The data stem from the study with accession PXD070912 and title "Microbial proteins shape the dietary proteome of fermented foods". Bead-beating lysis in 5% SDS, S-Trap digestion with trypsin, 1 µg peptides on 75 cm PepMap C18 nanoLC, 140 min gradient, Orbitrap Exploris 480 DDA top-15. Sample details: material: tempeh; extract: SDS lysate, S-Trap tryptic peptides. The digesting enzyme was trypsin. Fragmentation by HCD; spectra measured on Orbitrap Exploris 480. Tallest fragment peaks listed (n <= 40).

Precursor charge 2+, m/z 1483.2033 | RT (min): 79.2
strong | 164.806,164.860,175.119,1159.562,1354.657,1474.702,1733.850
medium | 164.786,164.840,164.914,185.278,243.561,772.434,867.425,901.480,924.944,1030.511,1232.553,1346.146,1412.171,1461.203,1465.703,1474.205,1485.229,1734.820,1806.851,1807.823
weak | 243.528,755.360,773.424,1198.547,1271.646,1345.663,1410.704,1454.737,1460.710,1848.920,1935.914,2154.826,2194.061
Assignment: AADQIAGQTFNDVGRFDEEEGVVNVER (90%)
PTMs: none | Formula: C125H193N37O47 | Precursor error: +2.4 ppm | Cleavages seen: 11 of 26 | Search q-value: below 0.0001 | Residues whose order the peaks leave open: Q4-A6, G7-Q8, T9-N11, V13-D17, G21-E26
Interpreted peaks:
* 175.12 = y1
* 755.36 = b8
* 772.43 = y7
* 867.43 = y15²⁺
* 901.48 = y8
* 924.94 = y16²⁺
* 1030.51 = y9
* 1159.56 = y10
* 1198.55 = y21²⁺
* 1232.55 = b12
* 1345.66 = y24-H2O²⁺
* 1346.15 = y24-NH3²⁺
* 1354.66 = y24²⁺
* 1412.17 = y25²⁺
* 1474.21 = parent-H2O²⁺
* 1474.70 = parent-NH3²⁺
* 1733.85 = y15
* 1806.85 = b17
* 1935.91 = b18